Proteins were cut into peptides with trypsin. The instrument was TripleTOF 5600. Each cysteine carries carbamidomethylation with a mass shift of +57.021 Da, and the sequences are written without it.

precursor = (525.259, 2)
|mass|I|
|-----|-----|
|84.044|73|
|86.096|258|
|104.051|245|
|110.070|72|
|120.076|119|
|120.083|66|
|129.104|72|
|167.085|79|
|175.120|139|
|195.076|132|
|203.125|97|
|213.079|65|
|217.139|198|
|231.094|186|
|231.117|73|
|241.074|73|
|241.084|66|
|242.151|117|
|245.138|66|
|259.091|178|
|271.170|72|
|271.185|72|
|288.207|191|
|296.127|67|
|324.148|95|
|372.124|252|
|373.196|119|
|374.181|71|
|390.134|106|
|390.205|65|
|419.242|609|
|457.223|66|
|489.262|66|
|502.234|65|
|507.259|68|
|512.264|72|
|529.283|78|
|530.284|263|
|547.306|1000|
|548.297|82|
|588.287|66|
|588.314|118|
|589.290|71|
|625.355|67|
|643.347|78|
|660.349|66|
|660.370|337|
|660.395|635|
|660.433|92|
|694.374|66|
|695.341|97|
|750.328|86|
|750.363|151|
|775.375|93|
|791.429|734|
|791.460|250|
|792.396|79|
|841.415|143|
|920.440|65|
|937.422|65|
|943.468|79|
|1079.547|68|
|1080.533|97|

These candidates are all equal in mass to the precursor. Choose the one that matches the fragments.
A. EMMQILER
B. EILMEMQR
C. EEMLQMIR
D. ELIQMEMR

EEMLQMIR, labeled C.

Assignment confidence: 0.99
Identified fragments: y(4) = 547.306, y(6) = 791.429, y(5) = 660.395, y(3) = 419.242, y(4)-17 = 530.284, immonium L/I = 86.096, b(3)-18 = 372.124, immonium M = 104.051, y(2) = 288.207, a(2) = 231.094, b(2) = 259.091, y(1) = 175.120, internal LQ = 242.151, b(3) = 390.134, y(5)-17 = 643.347, immonium E-18 = 84.044, b(2)-18 = 241.084, internal EMLQ = 502.234